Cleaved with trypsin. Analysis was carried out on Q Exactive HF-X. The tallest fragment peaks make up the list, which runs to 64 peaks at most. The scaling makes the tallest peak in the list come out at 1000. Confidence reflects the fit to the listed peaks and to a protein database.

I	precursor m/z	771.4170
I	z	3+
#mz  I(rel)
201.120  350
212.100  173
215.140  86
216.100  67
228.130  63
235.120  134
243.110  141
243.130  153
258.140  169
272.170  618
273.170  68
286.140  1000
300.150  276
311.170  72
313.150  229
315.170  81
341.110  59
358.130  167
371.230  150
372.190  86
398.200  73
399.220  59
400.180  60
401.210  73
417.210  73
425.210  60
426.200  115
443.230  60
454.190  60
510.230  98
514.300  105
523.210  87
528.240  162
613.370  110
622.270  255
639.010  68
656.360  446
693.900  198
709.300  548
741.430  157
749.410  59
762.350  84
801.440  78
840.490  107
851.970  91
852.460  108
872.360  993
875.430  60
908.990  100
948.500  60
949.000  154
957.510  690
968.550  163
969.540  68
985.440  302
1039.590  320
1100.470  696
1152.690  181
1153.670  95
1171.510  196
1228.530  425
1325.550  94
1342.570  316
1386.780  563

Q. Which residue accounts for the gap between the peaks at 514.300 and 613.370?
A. For a gap of 99.070, the match is valine (V), with residue mass 99.068.

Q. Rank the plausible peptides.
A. VGELPNTSQPHLAQVQVLEPR, probability 99%

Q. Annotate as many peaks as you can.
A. a3 (258.140), y2 (272.170), b3 (286.140), internal PNT (313.150), a4 (371.230), b4 (399.220), internal PNTS (400.180), y3 (401.210), y4 (514.300), internal PNTSQ (528.240), y5 (613.370), y12++ (693.900), y6 (741.430), y13-NH3++ (749.410), y14++ (801.440), y7 (840.490), y15++ (851.970), y16++ (908.990), y17-H2O++ (948.500), y17-NH3++ (949.000), y17++ (957.510), y8 (968.550), y9 (1039.590), y10 (1152.690), y12 (1386.780)

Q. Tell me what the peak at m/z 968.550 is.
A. Identity of m/z 968.550: y8 - the last 8 residues (QVQVLEPR), charge 1+.